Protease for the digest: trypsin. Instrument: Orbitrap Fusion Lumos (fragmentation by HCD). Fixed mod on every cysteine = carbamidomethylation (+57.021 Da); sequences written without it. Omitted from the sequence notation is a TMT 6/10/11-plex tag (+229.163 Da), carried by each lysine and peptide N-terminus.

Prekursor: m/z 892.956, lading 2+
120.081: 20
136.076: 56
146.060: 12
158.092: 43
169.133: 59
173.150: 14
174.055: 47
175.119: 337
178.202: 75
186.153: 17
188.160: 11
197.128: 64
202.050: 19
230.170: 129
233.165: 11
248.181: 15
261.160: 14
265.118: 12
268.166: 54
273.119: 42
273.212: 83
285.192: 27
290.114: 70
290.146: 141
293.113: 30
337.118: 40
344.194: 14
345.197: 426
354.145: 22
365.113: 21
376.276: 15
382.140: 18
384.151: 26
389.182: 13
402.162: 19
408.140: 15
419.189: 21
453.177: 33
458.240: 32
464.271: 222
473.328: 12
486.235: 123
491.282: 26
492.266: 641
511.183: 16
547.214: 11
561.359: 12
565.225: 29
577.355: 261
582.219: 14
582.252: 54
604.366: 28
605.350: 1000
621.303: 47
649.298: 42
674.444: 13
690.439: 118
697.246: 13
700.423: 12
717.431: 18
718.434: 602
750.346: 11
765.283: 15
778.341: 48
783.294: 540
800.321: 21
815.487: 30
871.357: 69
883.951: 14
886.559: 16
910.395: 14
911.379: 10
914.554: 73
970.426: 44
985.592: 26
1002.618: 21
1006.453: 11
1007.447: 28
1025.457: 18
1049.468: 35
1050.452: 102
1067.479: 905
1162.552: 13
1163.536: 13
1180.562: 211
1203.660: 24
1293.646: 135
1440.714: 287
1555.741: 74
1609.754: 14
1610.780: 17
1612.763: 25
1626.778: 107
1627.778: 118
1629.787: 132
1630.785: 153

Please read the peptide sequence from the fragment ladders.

The precursor m/z of 892.956 at charge 2+ translates to a neutral mass of 1783.897 Da.

y series from the C-terminal end, starting value H2O + H+ (19.018):
y1 175.119: +156.101 = R
y2 290.146: +115.027 = D
y3 419.189: +129.043 = E
y4 582.252: +163.063 = Y
y? 800.321: +218.069 = a mass that would fit A + M(+15.99), or M + S
y? 871.357: +71.036 = A
y? 970.426: +99.069 = V
y? 1067.479: +97.053 = P
y? 1180.562: +113.083 = L/I
y? 1293.646: +113.084 = L/I
y? 1440.714: +147.068 = F
Going from the last y ion to the whole peptide (MH+): 344.19 = D with the terminal +229.16

b series from the N-terminal end, starting value H+ (1.007):
b1 345.197: +344.190 = D with the terminal +229.16
b2 492.266: +147.069 = F
b3 605.350: +113.084 = L/I
b4 718.434: +113.084 = L/I
b5 815.487: +97.053 = P
b6 914.554: +99.067 = V
b7 985.592: +71.038 = A
b? 1203.660: +218.068 = a mass that would fit A + M(+15.99), or M + S
b? 1610.780: +407.120 = a gap, not read here
From the last b ion to the whole peptide (MH+ - H2O): 156.11 = R

That gives DFLLPVA<gap 218.068>YEDR; these steps do not settle the rest. I and L are not distinguished.

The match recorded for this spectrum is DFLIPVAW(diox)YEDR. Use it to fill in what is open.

W(diox) accounts for the 218.068 gap (calc. 218.069).
Peptide mass: 1783.898 Da (calculated).

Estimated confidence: good, 90%
Assigned peaks:
175.119 y1
290.146 y2
419.189 y3
582.252 y4
800.321 y5
871.357 y6
970.426 y7
1067.479 y8
1180.562 y9
1293.646 y10
1440.714 y11
345.197 b1
492.266 b2
605.350 b3
718.434 b4
815.487 b5
914.554 b6
985.592 b7
1203.660 b8
1610.780 b11
158.092 y1-NH3
273.119 y2-NH3
402.162 y3-NH3
565.225 y4-NH3
783.294 y5-NH3
1049.468 y8-H2O
1050.452 y8-NH3
1162.552 y9-H2O
1163.536 y9-NH3
700.423 b4-H2O
464.271 a2
577.355 a3
690.439 a4
886.559 a6
883.951 precursor-H2O(2+)
169.133 int(PV-CO)
197.128 int(PV)
233.165 int(FL-CO)
261.160 int(FL)
265.118 int(YE-CO)
268.166 int(PVA)
290.114 int(AW(diox))
293.113 int(YE)
354.145 int(W(diox)Y-CO)
382.140 int(W(diox)Y)
389.182 int(VAW(diox))
408.140 int(YED)
453.177 int(AW(diox)Y)
486.235 int(PVAW(diox))
511.183 int(W(diox)YE)
582.219 int(AW(diox)YE)
649.298 int(PVAW(diox)Y)
778.341 int(PVAW(diox)YE)
120.081 immonium F
136.076 immonium Y
230.170 whole tag